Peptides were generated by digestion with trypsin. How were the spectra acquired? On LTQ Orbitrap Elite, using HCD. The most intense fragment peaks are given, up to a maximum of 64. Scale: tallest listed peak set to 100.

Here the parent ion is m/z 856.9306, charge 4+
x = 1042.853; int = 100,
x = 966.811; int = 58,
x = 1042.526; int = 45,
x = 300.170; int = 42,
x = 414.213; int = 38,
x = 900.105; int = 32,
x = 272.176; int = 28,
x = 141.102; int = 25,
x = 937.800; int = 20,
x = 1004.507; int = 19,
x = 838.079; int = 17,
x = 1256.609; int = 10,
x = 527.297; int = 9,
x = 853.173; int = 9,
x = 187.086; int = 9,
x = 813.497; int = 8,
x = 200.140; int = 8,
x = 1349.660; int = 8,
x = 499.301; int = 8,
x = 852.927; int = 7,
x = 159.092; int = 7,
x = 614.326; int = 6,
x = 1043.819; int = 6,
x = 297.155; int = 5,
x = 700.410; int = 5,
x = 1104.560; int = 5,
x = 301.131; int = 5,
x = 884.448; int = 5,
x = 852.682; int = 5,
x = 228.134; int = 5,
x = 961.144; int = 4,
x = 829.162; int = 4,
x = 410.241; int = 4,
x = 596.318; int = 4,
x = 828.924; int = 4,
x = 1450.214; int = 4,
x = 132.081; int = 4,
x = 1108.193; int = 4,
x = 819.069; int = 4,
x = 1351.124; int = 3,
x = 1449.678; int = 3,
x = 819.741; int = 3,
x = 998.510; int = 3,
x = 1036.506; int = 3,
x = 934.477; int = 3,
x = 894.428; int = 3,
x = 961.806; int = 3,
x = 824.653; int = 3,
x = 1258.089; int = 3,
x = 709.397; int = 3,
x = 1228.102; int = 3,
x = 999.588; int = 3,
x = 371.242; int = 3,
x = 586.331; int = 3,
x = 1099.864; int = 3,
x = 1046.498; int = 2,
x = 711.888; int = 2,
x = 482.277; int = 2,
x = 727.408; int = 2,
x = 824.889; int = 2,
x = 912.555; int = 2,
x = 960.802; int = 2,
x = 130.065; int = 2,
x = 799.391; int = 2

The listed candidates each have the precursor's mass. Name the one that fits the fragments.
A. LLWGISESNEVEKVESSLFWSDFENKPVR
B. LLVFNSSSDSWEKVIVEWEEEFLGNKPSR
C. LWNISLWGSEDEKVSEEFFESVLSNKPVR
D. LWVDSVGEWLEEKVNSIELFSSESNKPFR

C, which is LWNISLWGSEDEKVSEEFFESVLSNKPVR.

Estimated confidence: very high
Fragment ions: [(1042.85, "y27+++ isotope"), (966.81, "y25+++"), (1042.53, "y27+++"), (300.17, "b2"), (414.21, "b3"), (900.11, "y23+++"), (272.18, "a2"), (937.80, "y24+++"), (1004.51, "y26+++"), (838.08, "y22+++"), (1256.61, "y22++"), (527.30, "b4"), (853.17, "precursor-NH3++++ 2nd isotope"), (813.50, "y7"), (200.14, "internal-NI-CO"), (1349.66, "y23++"), (499.30, "a4"), (852.93, "precursor-NH3++++ isotope"), (159.09, "imm. W"), (614.33, "b5"), (700.41, "y6"), (1104.56, "y28+++"), (301.13, "internal-WN"), (884.45, "y15++"), (852.68, "precursor-NH3++++"), (228.13, "internal-NI"), (596.32, "b5-H2O"), (819.07, "y21+++"), (709.40, "b6-H2O"), (1228.10, "y21++"), (999.59, "y9"), (371.24, "y3"), (586.33, "a5"), (711.89, "y12++"), (727.41, "b6"), (912.56, "y8")]